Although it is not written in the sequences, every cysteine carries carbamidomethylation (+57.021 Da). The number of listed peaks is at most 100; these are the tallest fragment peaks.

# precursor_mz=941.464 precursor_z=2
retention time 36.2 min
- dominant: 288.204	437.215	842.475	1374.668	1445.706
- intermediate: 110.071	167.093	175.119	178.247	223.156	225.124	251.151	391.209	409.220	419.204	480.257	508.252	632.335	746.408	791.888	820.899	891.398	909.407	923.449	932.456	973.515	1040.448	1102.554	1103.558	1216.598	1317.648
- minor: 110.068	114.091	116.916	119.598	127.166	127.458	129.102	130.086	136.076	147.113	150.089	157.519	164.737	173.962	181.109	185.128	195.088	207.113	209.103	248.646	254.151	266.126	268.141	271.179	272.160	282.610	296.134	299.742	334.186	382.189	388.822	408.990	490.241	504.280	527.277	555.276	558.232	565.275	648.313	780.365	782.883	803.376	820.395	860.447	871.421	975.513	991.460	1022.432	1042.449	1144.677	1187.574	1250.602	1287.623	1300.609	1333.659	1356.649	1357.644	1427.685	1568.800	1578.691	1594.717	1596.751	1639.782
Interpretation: [Acetyl]-VTGHAGTNEMPLQTDLR
Certainty: strong, 85%
PTMs: acetylation on the N-terminus
Chemical formula: C78H128N24O28S
Cleavages seen: 13 of 16
Observed mass: 1880.913 Da
Order not fixed by the main ion series: V1-T2, P11-L12, T14-D15
Peaks accounted for: 110.07: immonium H | 114.09: a_1 | 167.09: int(GH-CO) | 175.12: y_1 | 181.11: int(HA-CO) | 195.09: int(GH) | 209.10: int(HA) | 225.12: b_2-H2O | 266.13: int(GHA) | 271.18: y_2-NH3 | 272.16: a_3 | 288.20: y_2 | 296.13: int(TGH) | 409.22: a_4 | 419.20: b_4-H2O | 437.22: b_4 | 480.26: a_5 | 490.24: b_5-H2O | 504.28: y_4 | 508.25: b_5 | 555.28: int(PLQTD) | 565.28: b_6 | 632.34: y_5 | 648.31: b_7-H2O | 780.37: b_8 | 782.88: y_14-H2O(2+) | 791.89: y_14(2+) | 820.40: y_15(2+) | 842.48: y_7 | 891.40: b_9-H2O | 909.41: b_9 | 932.46: p-H2O(2+) | 973.52: y_8 | 1022.43: b_10-H2O | 1040.45: b_10 | 1102.55: y_9 | 1103.56: y_9 iso1 | 1216.60: y_10 | 1317.65: y_11 | 1356.65: y_12-H2O | 1357.64: y_12-NH3 | 1374.67: y_12 | 1427.69: y_13-H2O | 1445.71: y_13 | 1594.72: b_15 | 1639.78: y_15

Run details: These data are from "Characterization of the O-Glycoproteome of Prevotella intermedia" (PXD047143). The analysed material came from Prevotella intermedia ATCC 25611 = DSM 20706. Sample conditions: strain: ATCC 25611. enzyme=trypsin. MS/MS acquired on Orbitrap Fusion Lumos.